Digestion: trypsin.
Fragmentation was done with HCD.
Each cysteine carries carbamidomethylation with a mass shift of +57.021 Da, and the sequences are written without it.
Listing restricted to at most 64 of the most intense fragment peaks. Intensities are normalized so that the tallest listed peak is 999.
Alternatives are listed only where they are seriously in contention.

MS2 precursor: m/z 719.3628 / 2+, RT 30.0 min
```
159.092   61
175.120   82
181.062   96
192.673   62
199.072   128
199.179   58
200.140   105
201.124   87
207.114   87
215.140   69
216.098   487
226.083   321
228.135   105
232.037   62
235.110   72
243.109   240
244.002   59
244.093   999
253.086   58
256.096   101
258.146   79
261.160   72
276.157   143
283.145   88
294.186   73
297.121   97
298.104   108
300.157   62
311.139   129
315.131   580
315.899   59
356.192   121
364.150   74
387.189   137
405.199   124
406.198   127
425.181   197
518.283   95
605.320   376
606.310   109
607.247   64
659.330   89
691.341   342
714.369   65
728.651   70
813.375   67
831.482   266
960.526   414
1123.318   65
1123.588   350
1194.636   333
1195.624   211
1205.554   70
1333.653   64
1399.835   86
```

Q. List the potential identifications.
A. NEAYEIISIEEK
Assignment confidence: 99%

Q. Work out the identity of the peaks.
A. [(244.09, "b2"), (315.13, "b3"), (216.10, "a2"), (960.53, "y8"), (605.32, "y5"), (1123.59, "y9"), (1194.64, "y10"), (226.08, "b2-H2O"), (831.48, "y7"), (276.16, "y2"), (387.19, "y3-H2O"), (406.20, "int. YEI"), (405.20, "y3"), (298.10, "b3-NH3"), (297.12, "b3-H2O"), (518.28, "y4"), (207.11, "int. AY-CO"), (201.12, "int. IS"), (258.15, "y2-H2O"), (364.15, "int. EAY"), (235.11, "int. AY")]